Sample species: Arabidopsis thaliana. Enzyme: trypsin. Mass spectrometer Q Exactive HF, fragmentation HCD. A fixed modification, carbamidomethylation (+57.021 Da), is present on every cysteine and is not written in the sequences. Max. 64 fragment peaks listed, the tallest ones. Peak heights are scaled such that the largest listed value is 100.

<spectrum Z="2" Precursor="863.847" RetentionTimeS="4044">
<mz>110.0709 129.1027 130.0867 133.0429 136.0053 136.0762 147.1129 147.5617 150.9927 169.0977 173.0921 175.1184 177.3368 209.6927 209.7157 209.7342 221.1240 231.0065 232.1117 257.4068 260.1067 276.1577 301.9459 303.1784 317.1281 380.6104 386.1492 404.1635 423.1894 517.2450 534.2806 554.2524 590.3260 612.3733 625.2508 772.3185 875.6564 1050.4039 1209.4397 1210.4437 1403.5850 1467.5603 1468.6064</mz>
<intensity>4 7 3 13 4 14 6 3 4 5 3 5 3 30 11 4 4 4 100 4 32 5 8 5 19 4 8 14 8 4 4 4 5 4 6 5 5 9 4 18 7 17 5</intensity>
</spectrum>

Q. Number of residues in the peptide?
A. The peptide has 14 residues.

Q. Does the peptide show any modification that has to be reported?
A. Yes: deamidation on N11 and oxidation on M12.

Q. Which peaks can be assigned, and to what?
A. 129.1027 y1-H2O, 130.0867 y1-NH3, 133.0429 a1, 136.0762 imm(Y), 147.1129 y1, 232.1117 a2, 260.1067 b2, 276.1577 y2, 317.1281 b3, 386.1492 b4-H2O, 404.1635 b4, 423.1894 y3, 517.2450 b5, 625.2508 y5, 772.3185 y6, 1050.4039 y8, 1210.4437 y9, 1403.5850 y12-CH4SO

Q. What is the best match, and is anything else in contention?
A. CVGSLCYDFSN(deam)M(ox)EK, firm

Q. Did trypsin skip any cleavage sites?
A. None present.

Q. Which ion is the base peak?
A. The peak at m/z 232.1117 is a2: the first 2 residues (CV), charge 1+, minus CO.